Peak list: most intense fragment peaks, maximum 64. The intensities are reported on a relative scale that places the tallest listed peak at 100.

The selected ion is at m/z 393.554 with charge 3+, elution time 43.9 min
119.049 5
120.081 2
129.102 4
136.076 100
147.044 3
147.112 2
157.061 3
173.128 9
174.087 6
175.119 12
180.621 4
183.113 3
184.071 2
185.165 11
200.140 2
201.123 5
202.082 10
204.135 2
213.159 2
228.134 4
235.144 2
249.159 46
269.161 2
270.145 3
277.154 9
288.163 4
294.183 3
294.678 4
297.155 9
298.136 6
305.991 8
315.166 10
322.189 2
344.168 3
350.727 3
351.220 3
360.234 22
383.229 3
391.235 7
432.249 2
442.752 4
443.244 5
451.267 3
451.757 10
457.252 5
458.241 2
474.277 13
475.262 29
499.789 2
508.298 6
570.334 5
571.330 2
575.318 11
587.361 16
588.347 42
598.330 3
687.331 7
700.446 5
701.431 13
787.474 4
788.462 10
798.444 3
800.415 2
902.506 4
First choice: YLNSILN(deam)GKR (98%)
Modifications: deamidation on N7; Elemental formula: C52H87N15O16; Calculated monoisotopic mass: 1177.6455 Da; Explained intensity: 71%; Bond coverage: 8 of 9; Protein: VIP peptides (VIP, P01282); Precursor neutral mass: 1177.640 Da; Residues the ladder does not order: G8-K9
Annotation: [(175.119, "y(1)"), (360.234, "y(3)"), (180.621, "y(3)^2"), (475.262, "y(4)"), (588.347, "y(5)"), (294.678, "y(5)^2"), (701.431, "y(6)"), (351.220, "y(6)^2"), (788.462, "y(7)"), (902.506, "y(8)"), (451.757, "y(8)^2"), (508.298, "y(9)^2"), (277.154, "b(2)"), (457.252, "y(4)-H2O"), (442.752, "y(8)-H2O^2"), (443.244, "y(8)-NH3^2"), (499.789, "y(9)-NH3^2"), (249.159, "a(2)"), (173.128, "int(SI-CO)"), (174.087, "int(NS-CO)"), (183.113, "int(SI-H2O)"), (184.071, "int(NS-H2O)"), (200.140, "int(LN-CO)"), (201.123, "int(SI)"), (202.082, "int(NS)"), (228.134, "int(LN)"), (297.155, "int(LNS-H2O)"), (315.166, "int(LNS)"), (136.076, "imm Y")]

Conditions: The sample comes from Homo sapiens. Enzymatic digestion was performed using trypsin. Fragmentation: HCD.